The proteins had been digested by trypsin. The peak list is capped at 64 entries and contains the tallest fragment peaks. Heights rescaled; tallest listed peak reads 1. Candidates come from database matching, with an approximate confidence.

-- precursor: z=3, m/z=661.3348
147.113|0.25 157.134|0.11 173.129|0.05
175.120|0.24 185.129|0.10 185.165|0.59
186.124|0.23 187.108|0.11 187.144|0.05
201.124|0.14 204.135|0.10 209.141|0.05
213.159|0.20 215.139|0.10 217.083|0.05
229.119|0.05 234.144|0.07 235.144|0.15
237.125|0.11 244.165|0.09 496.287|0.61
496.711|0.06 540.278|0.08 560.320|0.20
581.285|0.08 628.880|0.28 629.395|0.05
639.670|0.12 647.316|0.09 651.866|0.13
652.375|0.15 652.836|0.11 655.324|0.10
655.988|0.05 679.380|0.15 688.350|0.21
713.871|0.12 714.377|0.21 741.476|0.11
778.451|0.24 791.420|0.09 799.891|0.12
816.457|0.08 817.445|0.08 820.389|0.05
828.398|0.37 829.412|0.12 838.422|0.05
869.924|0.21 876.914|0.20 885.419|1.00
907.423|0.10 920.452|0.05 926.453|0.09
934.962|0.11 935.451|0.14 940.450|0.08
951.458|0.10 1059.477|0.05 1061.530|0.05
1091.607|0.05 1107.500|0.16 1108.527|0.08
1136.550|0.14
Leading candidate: LVNGGDRC[+47.9847]QGRVEVLYR
Reliability: fairly confident
Modified residues: trioxidation on C8
Chemical formula: C81H136N28O28S
Calculated mass: 1980.9800 Da
Precursor error: +1.3 ppm
Share of listed intensity explained: 50%
Bond coverage: 10 of 16
Protein match: Scavenger receptor cysteine-rich domain-containing protein DMBT1 (DMBT1, Q9UGM3)
Observed mass: 1980.983 Da
Matched peaks:
147.113|0.25[?] 157.134|0.11[?] 173.129|0.05[?]
175.120|0.24[y1] 185.129|0.10[?] 185.165|0.59[a2]
186.124|0.23[?] 187.108|0.11[?] 187.144|0.05[?]
201.124|0.14[int VE-28] 204.135|0.10[?] 209.141|0.05[?]
213.159|0.20[b2] 215.139|0.10[?] 217.083|0.05[?]
229.119|0.05[int VE] 234.144|0.07[?] 235.144|0.15[?]
237.125|0.11[?] 244.165|0.09[?] 496.287|0.61[y8^2]
496.711|0.06[?] 540.278|0.08[?] 560.320|0.20[y9^2]
581.285|0.08[?] 628.880|0.28[?] 629.395|0.05[?]
639.670|0.12[?] 647.316|0.09[?] 651.866|0.13[?]
652.375|0.15[?] 652.836|0.11[?] 655.324|0.10[parent-18^3]
655.988|0.05[?] 679.380|0.15[y5] 688.350|0.21[?]
713.871|0.12[y11^2] 714.377|0.21[y11^2+i] 741.476|0.11[?]
778.451|0.24[y6] 791.420|0.09[?] 799.891|0.12[y13^2]
816.457|0.08[?] 817.445|0.08[?] 820.389|0.05[?]
828.398|0.37[y14^2] 829.412|0.12[?] 838.422|0.05[?]
869.924|0.21[?] 876.914|0.20[y15-17^2] 885.419|1.00[y15^2]
907.423|0.10[?] 920.452|0.05[?] 926.453|0.09[y16-17^2]
934.962|0.11[y16^2] 935.451|0.14[?] 940.450|0.08[?]
951.458|0.10[?] 1059.477|0.05[?] 1061.530|0.05[?]
1091.607|0.05[?] 1107.500|0.16[?] 1108.527|0.08[?]
1136.550|0.14[?]